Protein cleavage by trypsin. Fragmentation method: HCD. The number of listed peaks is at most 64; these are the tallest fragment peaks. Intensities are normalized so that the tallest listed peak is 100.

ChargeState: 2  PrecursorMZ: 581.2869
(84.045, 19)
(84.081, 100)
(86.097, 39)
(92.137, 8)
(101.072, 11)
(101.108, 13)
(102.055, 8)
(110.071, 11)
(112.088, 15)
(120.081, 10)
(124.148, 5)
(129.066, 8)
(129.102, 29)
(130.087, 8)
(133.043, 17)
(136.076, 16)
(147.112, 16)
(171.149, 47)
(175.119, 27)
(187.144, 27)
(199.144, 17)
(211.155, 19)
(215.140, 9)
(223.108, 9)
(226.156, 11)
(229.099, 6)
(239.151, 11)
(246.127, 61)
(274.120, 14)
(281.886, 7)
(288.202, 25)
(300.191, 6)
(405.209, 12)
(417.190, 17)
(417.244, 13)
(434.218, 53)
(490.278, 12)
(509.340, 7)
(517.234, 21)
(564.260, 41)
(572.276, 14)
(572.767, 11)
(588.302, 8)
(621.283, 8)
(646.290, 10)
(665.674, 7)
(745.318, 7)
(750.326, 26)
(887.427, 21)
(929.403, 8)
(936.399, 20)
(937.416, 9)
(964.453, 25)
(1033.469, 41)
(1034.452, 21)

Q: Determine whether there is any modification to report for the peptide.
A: No, none.

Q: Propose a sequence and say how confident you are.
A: KPGEMSDELR
Probability: 0.90

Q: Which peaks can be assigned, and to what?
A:
84.045 imm(E-H2O)
84.081 imm(K-NH3)
86.097 imm(L/I)
101.108 a1+
102.055 imm(E)
112.088 imm(R-NH3)
175.119 y1+
226.156 b2+
288.202 y2+
417.244 y3+
517.234 y9++
572.276 prec-H2O++
572.767 prec-NH3++
745.318 b7+
936.399 y8+
1033.469 y9+

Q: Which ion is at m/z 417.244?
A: The peak at m/z 417.244 comes from y3+, that is, the last 3 residues (ELR), charge 1+.

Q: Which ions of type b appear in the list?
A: b2 and b7.

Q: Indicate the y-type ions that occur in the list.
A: y1, y2, y3, y8 and y9.